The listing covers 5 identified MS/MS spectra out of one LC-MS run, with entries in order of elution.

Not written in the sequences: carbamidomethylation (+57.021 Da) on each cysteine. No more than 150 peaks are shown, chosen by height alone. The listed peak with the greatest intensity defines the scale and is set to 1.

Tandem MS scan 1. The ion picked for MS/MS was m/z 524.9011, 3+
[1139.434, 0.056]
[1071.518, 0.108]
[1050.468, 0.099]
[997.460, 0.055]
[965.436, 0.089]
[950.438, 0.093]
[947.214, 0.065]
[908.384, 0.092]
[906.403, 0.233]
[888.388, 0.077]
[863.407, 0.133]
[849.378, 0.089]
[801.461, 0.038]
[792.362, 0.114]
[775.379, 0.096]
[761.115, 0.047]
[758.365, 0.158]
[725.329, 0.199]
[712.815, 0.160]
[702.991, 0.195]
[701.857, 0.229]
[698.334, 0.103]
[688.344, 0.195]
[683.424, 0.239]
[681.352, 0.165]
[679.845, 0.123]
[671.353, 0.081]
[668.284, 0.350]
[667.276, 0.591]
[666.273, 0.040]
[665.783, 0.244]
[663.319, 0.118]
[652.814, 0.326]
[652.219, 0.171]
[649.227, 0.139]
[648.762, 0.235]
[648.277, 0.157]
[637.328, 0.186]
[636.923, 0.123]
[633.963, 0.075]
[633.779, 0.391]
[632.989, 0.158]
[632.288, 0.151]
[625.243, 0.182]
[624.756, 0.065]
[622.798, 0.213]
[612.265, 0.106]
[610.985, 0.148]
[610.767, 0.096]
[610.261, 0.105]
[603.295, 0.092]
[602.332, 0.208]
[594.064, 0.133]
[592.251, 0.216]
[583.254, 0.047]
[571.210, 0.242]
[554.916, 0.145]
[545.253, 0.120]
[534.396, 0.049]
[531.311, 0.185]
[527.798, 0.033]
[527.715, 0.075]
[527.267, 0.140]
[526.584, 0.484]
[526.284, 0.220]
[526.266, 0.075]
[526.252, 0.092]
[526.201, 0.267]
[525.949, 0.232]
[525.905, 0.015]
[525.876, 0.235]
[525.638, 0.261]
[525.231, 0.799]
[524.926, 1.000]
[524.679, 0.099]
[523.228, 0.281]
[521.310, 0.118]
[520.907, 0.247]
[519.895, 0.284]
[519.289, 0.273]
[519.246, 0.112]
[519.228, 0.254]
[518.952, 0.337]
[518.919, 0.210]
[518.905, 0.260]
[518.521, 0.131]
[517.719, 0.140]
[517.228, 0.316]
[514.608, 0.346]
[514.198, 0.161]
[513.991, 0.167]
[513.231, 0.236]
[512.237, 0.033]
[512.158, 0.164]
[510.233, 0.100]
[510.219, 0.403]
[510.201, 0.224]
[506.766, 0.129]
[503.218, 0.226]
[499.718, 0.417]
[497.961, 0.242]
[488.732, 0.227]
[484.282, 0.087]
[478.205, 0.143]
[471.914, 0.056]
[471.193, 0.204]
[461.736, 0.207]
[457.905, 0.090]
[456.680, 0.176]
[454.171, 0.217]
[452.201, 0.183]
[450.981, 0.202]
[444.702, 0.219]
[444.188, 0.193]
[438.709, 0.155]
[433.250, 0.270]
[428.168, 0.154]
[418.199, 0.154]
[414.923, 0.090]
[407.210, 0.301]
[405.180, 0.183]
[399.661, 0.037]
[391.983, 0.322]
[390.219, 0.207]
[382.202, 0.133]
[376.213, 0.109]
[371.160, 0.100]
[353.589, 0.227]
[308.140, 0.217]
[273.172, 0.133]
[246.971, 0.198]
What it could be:
  NKPGGFSSMGSM[Oxidation]GSGR | strong, 90%
Modifications: oxidation on M12 | Theoretical neutral mass: 1571.6821 Da
Fragment matches: 399.66 -> y8++, 444.19 -> y14+++, 444.70 -> b9-H2O++, 517.23 -> b11-NH3++, 518.91 -> precursor-H2O+++, 519.23 -> precursor-NH3+++, 523.23 -> y5, 592.25 -> y6-H2O, 610.26 -> y6, 633.78 -> y14-CH4SO++, 665.78 -> y14++, 667.28 -> y7, 668.28 -> y7 isotope, 688.34 -> b7, 775.38 -> b8, 888.39 -> b9-H2O, 906.40 -> b9, 908.38 -> y10-CH4SO, 1050.47 -> b11

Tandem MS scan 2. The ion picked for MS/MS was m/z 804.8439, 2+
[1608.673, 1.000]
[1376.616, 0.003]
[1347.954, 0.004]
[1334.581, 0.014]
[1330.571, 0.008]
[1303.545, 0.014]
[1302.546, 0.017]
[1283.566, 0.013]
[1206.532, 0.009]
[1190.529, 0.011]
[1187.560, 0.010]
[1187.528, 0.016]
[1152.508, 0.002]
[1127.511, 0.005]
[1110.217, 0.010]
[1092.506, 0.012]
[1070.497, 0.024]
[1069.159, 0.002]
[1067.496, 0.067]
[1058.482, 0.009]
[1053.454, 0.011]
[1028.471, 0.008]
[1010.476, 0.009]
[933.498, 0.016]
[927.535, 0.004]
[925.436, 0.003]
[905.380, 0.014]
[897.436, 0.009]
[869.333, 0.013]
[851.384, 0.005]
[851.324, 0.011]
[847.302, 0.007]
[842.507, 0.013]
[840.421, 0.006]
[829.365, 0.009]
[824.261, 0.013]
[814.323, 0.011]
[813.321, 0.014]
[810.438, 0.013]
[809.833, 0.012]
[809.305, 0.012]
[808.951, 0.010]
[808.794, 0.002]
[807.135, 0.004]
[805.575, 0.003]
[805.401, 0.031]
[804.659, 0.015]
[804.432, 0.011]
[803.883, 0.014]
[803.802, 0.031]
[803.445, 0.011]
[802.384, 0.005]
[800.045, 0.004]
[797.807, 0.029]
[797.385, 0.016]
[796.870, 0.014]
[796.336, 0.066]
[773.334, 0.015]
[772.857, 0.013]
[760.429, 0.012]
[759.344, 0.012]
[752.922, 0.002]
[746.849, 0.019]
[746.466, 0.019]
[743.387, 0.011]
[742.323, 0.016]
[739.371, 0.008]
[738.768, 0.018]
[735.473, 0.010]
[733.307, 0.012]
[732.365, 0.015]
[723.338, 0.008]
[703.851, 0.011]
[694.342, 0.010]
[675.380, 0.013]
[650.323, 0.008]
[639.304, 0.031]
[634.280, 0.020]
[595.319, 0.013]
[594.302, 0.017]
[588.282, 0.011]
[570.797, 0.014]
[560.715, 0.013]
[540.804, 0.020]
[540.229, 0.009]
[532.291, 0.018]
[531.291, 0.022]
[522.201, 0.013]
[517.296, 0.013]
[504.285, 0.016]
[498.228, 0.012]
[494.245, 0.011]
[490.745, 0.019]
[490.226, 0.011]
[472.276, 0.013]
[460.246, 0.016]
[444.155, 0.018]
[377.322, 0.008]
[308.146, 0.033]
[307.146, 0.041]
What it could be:
  [Gln->pyro-Glu]-QLREETGAGMMDCK | strong, 90%
Modifications: cyclisation to pyroglutamate on the N-terminus | Theoretical neutral mass: 1607.6742 Da
Fragment matches: 307.15 -> y2, 639.30 -> b5, 723.34 -> b6-NH3, 796.34 -> precursor-NH3++, 797.39 -> b7, 851.32 -> y8-H2O, 851.38 -> b8-NH3, 869.33 -> y8, 925.44 -> b9, 1187.53 -> b11, 1302.55 -> b12, 1303.55 -> b12 isotope

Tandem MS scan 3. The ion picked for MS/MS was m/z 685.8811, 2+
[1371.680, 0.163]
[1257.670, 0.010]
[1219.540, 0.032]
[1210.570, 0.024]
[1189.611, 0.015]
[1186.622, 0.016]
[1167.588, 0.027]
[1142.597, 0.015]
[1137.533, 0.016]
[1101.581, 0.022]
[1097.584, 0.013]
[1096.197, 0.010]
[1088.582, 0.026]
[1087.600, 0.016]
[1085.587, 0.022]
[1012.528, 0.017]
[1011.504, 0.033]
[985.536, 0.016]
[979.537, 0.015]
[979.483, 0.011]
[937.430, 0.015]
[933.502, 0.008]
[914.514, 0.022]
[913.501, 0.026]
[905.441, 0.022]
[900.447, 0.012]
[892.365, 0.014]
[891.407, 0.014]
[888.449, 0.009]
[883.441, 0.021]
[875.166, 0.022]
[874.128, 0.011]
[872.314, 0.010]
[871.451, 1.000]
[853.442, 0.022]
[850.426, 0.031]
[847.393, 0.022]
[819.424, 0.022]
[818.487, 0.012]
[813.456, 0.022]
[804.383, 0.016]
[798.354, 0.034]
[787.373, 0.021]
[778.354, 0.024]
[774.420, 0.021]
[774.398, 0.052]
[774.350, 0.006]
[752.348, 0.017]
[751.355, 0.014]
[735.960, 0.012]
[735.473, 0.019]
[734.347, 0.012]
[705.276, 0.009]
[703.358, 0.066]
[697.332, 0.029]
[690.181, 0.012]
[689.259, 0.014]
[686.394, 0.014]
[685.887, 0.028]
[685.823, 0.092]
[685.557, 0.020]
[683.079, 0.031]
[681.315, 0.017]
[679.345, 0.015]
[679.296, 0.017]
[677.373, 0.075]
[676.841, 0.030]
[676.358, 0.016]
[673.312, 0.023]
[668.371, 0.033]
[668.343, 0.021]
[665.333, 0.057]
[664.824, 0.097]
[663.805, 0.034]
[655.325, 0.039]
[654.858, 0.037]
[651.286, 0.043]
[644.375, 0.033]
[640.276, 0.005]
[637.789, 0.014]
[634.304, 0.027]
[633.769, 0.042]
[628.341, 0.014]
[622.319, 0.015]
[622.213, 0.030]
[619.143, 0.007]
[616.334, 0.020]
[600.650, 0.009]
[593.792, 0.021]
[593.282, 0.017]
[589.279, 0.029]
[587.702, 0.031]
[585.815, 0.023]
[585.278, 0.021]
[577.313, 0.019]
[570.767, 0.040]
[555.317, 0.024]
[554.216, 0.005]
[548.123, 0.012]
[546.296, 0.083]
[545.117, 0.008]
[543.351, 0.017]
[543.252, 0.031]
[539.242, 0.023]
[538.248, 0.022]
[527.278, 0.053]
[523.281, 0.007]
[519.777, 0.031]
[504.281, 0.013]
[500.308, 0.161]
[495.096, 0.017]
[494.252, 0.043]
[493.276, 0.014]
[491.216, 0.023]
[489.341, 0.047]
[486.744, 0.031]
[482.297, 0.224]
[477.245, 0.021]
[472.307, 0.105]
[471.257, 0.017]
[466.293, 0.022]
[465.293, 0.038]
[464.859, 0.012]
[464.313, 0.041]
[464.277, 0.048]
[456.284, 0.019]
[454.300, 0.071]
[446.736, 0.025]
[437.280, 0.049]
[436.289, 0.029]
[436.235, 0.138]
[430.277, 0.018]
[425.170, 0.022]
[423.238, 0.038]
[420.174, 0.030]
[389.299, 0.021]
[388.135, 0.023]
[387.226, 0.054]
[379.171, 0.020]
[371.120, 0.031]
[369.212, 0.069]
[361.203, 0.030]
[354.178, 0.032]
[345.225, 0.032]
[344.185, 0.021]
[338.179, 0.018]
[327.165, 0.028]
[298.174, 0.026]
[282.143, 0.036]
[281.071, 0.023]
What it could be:
  IATTLPASAPDSVK | strong, 90%
Modifications: none | Theoretical neutral mass: 1369.7453 Da
Fragment matches: 327.17 -> int. PASA, 369.21 -> b4-H2O, 387.23 -> b4, 436.24 -> y9++, 482.30 -> b5-H2O, 500.31 -> b5, 527.28 -> y5-H2O, 616.33 -> y6, 677.37 -> precursor-NH3++, 703.36 -> y7, 774.40 -> y8, 853.44 -> y9-H2O, 871.45 -> y9, 1085.59 -> y11, 1186.62 -> y12, 1257.67 -> y13

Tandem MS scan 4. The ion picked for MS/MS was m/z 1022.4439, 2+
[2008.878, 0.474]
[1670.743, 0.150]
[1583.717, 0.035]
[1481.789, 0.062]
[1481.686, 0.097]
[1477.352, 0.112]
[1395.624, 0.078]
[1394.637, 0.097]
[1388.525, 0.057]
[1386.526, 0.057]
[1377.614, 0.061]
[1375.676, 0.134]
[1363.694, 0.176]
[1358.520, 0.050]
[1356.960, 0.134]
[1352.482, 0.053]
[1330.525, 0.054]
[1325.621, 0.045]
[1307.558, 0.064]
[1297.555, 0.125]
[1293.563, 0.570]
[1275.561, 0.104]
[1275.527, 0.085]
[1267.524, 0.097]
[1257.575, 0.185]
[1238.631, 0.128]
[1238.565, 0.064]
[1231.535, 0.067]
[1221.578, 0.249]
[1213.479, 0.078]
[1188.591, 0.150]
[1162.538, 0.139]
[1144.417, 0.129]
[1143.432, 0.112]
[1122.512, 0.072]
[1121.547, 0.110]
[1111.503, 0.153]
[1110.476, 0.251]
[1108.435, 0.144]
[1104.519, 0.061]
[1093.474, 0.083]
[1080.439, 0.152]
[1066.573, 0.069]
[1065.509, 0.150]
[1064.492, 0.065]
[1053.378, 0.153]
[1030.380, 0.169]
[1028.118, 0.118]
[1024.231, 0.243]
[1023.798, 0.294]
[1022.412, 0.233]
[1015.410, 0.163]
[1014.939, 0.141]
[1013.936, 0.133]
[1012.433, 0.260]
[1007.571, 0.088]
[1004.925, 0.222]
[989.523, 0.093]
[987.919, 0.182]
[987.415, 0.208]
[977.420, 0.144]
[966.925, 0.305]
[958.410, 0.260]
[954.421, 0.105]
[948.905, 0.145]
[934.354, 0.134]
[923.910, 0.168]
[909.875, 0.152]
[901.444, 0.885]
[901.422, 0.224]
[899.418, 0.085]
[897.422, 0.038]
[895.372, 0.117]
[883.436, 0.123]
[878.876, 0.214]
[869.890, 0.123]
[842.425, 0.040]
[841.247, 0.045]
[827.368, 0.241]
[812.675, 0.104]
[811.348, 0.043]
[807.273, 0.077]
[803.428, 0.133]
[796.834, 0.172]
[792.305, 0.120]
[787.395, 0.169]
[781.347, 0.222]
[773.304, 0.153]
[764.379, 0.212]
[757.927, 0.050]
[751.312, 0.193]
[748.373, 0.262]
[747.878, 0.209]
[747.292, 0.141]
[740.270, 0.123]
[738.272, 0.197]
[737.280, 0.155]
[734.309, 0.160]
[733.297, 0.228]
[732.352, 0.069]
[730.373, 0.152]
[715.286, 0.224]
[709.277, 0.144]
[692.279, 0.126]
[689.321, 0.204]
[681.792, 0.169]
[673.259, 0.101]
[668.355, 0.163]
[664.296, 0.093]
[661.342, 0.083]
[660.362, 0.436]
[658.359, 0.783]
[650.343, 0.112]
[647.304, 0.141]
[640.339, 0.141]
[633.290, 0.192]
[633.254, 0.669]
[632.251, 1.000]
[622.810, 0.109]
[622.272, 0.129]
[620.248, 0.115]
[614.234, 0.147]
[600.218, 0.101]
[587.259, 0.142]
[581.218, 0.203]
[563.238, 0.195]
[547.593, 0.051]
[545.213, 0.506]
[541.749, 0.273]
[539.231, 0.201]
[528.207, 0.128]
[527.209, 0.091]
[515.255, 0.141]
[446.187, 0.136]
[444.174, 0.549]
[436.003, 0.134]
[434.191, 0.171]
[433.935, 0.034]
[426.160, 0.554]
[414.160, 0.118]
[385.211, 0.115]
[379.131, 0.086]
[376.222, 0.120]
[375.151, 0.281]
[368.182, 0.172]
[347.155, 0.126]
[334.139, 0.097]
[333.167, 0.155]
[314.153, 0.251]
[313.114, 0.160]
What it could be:
  [Acetyl]-ASSSSTSTGDGYNEPWVEK | strong, 90%
Modifications: acetylation on the N-terminus | Theoretical neutral mass: 2042.8705 Da | Protein: Replication factor C subunit 2 (RFC2, Q9CAM7) | Protein positions: 2-20
Fragment matches: 347.16 -> a4, 375.15 -> b4, 444.17 -> b5-H2O, 545.21 -> b6-H2O, 563.24 -> b6, 632.25 -> b7-H2O, 633.25 -> b7-H2O isotope, 640.34 -> y5-H2O, 647.30 -> y11++, 658.36 -> y5, 733.30 -> b8-H2O, 751.31 -> b8, 787.40 -> y6, 869.89 -> y16-H2O++, 878.88 -> y16++, 883.44 -> y7-H2O, 901.44 -> y7, 1013.94 -> precursor-NH3++, 1064.49 -> y8, 1104.52 -> y9-NH3, 1121.55 -> y9, 1143.43 -> b12, 1275.56 -> y11-H2O, 1293.56 -> y11, 1377.61 -> y12-NH3, 1386.53 -> b14, 1394.64 -> y12

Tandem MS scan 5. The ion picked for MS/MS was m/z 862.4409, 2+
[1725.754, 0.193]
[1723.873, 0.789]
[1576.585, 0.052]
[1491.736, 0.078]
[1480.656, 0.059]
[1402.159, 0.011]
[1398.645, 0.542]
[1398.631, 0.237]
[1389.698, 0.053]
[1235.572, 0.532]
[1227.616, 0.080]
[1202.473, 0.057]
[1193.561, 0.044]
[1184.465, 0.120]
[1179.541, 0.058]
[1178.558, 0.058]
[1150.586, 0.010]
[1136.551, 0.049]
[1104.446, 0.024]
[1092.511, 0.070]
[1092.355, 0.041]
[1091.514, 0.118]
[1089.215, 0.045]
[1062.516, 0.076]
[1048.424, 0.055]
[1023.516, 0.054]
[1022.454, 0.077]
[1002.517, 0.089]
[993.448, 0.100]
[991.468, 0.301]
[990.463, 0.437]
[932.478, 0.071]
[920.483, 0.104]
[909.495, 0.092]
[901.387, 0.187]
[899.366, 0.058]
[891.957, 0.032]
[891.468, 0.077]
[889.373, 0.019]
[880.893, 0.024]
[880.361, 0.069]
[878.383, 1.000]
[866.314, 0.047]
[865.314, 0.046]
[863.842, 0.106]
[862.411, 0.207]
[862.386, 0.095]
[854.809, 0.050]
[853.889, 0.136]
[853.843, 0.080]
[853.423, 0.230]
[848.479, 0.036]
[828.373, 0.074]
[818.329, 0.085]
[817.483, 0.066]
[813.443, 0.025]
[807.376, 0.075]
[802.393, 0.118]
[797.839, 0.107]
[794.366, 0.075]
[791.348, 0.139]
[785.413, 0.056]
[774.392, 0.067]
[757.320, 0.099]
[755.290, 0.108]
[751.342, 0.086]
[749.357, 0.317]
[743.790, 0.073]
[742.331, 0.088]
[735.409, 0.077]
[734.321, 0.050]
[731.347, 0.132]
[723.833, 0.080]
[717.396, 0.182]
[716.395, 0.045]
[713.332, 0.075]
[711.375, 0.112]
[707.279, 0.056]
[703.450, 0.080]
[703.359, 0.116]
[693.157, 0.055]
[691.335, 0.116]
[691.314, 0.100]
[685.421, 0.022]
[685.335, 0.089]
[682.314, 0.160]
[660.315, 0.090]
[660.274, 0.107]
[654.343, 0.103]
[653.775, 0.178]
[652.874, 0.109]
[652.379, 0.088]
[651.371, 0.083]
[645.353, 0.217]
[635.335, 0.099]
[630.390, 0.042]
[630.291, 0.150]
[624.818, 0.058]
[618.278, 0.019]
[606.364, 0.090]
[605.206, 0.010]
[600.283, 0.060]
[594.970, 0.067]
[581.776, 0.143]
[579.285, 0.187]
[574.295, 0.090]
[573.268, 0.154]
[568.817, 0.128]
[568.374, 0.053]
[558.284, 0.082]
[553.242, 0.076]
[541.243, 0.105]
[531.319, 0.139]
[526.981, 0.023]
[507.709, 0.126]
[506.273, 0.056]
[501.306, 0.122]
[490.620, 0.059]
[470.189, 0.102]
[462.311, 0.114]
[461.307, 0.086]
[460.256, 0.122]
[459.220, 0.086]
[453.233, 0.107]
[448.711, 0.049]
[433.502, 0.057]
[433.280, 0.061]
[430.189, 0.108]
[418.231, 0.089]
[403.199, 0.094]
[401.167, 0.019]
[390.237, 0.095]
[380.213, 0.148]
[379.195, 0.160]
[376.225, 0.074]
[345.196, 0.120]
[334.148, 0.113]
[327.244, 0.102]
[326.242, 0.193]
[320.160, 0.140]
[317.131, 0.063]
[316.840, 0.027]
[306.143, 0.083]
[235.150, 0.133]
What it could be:
  LLVYGSTSEENPVTSK | very strong, 99%
Modifications: none | Theoretical neutral mass: 1722.8676 Da
Fragment matches: 320.16 -> int. VYG, 326.24 -> b3, 470.19 -> int. EENP, 531.32 -> y5, 618.28 -> y12++, 645.35 -> y6, 691.31 -> y13-NH3++, 716.40 -> b7-H2O, 749.36 -> y14++, 774.39 -> y7, 853.42 -> precursor-H2O++, 932.48 -> b9-H2O, 990.46 -> y9, 991.47 -> y9 isotope, 1091.51 -> y10, 1092.51 -> y10 isotope, 1178.56 -> y11, 1193.56 -> b11, 1235.57 -> y12, 1389.70 -> b13, 1398.65 -> y13, 1480.66 -> y14-NH3, 1723.87 -> precursor

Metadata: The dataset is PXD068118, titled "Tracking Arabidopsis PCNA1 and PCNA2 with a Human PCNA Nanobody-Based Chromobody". Sample organism: Arabidopsis thaliana. Recorded for this sample: material: flower buds; genotype: pPCNA1-PCNA1-TagRFP expressing; treatment: pull-down with RFP-Trap; extract: formaldehyde cross-linked RFP-Trap immunoprecipitate. Peptides were generated by digestion with trypsin. Source instrument: timsTOF Pro 2.